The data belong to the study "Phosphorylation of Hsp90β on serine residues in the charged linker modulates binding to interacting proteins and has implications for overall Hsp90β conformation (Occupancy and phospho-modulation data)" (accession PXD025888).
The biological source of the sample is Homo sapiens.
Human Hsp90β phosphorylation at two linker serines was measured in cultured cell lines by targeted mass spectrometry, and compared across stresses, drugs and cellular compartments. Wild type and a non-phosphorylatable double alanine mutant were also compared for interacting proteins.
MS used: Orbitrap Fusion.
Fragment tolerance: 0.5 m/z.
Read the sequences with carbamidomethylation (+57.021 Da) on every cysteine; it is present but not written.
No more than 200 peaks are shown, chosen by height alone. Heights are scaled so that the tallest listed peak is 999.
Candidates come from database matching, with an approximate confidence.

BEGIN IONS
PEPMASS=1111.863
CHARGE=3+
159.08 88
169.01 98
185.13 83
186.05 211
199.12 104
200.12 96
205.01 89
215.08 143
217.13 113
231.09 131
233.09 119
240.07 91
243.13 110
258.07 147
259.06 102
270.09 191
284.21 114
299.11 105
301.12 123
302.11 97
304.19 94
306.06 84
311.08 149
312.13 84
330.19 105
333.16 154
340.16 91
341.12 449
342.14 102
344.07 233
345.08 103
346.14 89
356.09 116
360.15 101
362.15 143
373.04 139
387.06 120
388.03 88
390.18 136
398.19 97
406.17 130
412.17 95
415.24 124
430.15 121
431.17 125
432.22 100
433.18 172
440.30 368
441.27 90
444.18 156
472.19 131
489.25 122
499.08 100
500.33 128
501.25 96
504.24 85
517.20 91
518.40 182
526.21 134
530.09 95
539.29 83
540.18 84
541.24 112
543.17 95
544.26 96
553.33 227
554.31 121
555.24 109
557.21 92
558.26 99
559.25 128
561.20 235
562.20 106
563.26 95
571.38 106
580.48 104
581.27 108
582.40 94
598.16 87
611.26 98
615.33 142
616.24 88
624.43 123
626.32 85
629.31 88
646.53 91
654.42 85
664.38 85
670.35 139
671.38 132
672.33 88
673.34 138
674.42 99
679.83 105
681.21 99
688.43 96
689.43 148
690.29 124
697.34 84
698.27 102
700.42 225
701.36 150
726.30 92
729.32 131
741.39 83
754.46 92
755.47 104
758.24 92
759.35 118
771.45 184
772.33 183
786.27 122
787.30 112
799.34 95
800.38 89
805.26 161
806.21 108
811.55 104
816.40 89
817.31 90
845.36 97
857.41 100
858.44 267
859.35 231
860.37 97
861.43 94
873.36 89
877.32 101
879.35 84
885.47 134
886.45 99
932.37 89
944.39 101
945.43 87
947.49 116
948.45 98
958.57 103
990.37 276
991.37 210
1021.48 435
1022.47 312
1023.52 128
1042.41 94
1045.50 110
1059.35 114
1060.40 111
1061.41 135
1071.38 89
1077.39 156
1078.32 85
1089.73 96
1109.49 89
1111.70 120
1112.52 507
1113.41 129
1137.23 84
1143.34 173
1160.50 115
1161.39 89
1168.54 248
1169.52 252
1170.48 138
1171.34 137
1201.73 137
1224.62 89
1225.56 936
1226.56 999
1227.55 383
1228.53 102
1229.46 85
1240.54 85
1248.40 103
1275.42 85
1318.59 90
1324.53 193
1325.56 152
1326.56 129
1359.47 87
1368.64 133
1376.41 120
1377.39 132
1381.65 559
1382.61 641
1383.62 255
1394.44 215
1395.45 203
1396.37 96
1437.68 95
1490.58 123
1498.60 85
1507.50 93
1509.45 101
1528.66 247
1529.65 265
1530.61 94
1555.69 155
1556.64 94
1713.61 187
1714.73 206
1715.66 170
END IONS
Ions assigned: a2 (205.01), b2 (233.09), y2 (270.09), y3 (341.12), b3-H2O (344.07), b3 (362.15), b4 (433.18), y4 (440.30), y4 iso1 (441.27), b5-H2O (543.17), y5 (553.33), b5 (561.20), b5 iso1 (562.20), y6 (700.42), y7 (771.45), b7 (805.26), b7 iso1 (806.21), y16^2 (857.41), y8 (858.44), b9 (990.37), b9 iso1 (991.37), y9 (1021.48), y9 iso1 (1022.47), b10-H2O (1059.35), b10 (1077.39), b10 iso1 (1078.32), y10 (1168.54), y11 (1225.56), b12-NH3 (1248.40), y13 (1381.65), b26-H2O^2 or b26-NH3^2 (1382.61), b13 (1394.44), b13 iso1 (1395.45), b14-NH3 (1490.58), b14 (1507.50), y14 (1528.66), y14 iso1 (1529.65)
Peptide call: MTEAQEDGQSTSELIGQFGVGFYSAFLVADK(+8.01)
Match confidence: very strong
Protein: Endoplasmin (HSP90B1, P14625)
Residues: 178-208
Species: Homo sapiens
Observed mass: 3332.567 Da
Order taken from the database: M1-T2, E6-D7, G8-Q9, T11-E13, G16-Q17, G19-V20, D30-K31